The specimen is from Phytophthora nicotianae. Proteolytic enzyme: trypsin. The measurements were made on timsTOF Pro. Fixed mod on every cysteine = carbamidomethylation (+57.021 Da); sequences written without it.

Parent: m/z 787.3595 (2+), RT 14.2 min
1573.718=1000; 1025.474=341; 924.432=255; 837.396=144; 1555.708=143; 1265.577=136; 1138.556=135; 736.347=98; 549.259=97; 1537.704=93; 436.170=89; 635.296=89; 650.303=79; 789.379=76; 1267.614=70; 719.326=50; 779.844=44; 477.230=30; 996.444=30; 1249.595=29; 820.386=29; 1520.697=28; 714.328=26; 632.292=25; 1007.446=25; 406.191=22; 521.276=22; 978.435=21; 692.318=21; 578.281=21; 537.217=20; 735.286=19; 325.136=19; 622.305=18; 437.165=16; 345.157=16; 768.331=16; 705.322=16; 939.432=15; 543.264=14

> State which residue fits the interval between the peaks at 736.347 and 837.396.
The residue mass of threonine (T) is 101.048, which matches the gap of 101.049.

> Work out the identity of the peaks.
406.191 y3, 477.230 y4, 578.281 y5, 635.296 y6, 736.347 y7, 837.396 y8, 924.432 y9, 1025.474 y10, 1138.556 y11, 436.170 b3, 549.259 b4, 650.303 b5, 939.432 b8, 996.444 b9, 1007.446 y10-H2O, 1249.595 y12-NH3, 705.322 y13-NH3(2+), 632.292 b5-H2O, 719.326 b6-H2O, 820.386 b7-H2O, 978.435 b9-H2O, 622.305 a5, 1573.718 prec

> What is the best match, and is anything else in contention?
1) FCQLTSTTGTACAR | 99%

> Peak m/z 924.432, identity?
m/z 924.432 represents y9, namely the last 9 residues (STTGTACAR), charge 1+.

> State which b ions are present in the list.
b3, b4, b5, b8 and b9.

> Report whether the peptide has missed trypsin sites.
It has none.

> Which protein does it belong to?
Tyrosinase copper-binding domain-containing protein (L914_12258, W2GGF7), residues 187 to 200 (not unique: other genes encoding it, 1).